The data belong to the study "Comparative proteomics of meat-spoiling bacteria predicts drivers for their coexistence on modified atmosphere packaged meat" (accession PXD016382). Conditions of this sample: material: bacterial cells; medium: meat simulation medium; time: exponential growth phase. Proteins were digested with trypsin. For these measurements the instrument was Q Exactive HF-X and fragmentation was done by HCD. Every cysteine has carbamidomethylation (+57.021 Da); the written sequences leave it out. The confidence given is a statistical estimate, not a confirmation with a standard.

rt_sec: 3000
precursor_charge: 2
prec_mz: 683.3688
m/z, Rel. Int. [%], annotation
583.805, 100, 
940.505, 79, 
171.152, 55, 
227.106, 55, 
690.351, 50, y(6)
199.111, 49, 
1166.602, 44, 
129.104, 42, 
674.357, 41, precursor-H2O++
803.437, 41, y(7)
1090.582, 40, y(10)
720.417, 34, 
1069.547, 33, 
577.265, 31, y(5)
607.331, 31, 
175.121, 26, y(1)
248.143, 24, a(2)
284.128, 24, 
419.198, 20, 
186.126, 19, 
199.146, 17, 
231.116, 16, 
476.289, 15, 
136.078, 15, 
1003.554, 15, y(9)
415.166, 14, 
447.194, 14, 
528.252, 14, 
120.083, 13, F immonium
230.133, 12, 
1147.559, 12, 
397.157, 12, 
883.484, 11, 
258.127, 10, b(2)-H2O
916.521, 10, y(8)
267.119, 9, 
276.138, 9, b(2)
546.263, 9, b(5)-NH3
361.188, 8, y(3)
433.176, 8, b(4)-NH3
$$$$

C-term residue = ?
Arginine, symbol R.

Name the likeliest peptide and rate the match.
1) QFSSLIISEADR	0.90
Likely also present: VVPEGYLMTVTR (2+, m/z 682.88): b(2) 199.15, y(4) 476.29, y(5) 607.33, y(6) 720.42, y(7) 883.48, y(8) 940.51, y(9) 1069.55, y(10) 1166.60